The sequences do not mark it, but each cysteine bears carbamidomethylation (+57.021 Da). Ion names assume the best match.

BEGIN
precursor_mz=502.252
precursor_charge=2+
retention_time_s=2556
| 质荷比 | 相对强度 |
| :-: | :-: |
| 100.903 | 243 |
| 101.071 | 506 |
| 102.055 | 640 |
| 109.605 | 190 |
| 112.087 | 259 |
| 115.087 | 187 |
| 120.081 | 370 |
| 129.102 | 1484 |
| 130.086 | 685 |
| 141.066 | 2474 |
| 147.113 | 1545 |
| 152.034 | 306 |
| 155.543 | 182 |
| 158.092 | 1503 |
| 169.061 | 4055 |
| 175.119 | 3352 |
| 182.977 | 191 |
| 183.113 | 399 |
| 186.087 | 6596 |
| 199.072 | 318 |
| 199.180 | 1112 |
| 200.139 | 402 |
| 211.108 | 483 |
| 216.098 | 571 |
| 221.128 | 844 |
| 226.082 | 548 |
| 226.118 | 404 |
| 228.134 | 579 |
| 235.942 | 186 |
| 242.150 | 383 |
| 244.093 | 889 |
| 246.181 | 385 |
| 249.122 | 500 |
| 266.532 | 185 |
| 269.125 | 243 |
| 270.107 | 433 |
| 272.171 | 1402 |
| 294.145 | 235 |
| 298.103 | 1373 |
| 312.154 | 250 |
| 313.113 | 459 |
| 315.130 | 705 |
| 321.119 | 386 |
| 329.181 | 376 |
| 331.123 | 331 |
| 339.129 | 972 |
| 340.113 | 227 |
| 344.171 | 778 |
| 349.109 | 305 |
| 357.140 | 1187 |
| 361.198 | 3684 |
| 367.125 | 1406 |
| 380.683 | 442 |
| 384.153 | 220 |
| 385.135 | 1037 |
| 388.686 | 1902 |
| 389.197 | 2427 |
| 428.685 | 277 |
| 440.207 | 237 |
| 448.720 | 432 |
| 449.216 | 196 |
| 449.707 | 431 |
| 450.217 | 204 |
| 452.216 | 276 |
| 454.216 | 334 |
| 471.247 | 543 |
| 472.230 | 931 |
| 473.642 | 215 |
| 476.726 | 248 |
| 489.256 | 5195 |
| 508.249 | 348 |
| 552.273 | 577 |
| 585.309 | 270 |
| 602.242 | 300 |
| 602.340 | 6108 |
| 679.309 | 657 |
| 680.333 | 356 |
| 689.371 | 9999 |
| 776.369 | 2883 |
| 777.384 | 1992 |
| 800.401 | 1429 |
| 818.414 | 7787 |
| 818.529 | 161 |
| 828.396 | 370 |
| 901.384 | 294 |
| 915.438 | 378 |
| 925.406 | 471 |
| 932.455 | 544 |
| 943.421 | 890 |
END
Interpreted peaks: imm. Q (101.07), imm. E (102.06), imm. R-NH3 (112.09), a2+ (158.09), b2-NH3+ (169.06), y1+ (175.12), b2+ (186.09), int(NE-CO) (216.10), int(NE-H2O) (226.08), int(LQ) (242.15), int(NE) (244.09), b3-NH3+ (298.10), int(NES-H2O) (313.11), b3+ (315.13), int(SLQ) (329.18), int(NES) (331.12), y2-NH3+ (344.17), y2+ (361.20), b4-H2O+ (384.15), b4-NH3+ (385.14), y3-H2O+ (471.25), y3-NH3+ (472.23), y3+ (489.26), y4-NH3+ (585.31), y4+ (602.34), y5+ (689.37), y6-H2O+ (800.40), y6+ (818.41), y7-NH3+ (915.44), y7+ (932.46)
Top candidate: ANESLQWR
P(correct): 99%
Modified residues: none
Molecular formula: C43H66N14O14
Matched intensity: 62%
Protein match: Barwin domain-containing protein (AXG93_673s1200, A0A176WJW5)
Taxon: Marchantia polymorpha
Measured neutral mass: 1002.489 Da

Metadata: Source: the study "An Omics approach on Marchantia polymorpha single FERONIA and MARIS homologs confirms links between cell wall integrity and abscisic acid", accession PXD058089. Sample source (organism): Marchantia polymorpha. Sample details: run type: fraction series; material: thallus with rhizoids; pooled conditions: Tak-1, Tak-2, Mpfer-1, Mpmri-1; extract: strong cation exchange fractionation; fraction: SCX fraction 7. Cleavage enzyme: trypsin. The spectra come from Q Exactive Plus, and fragmentation was by HCD.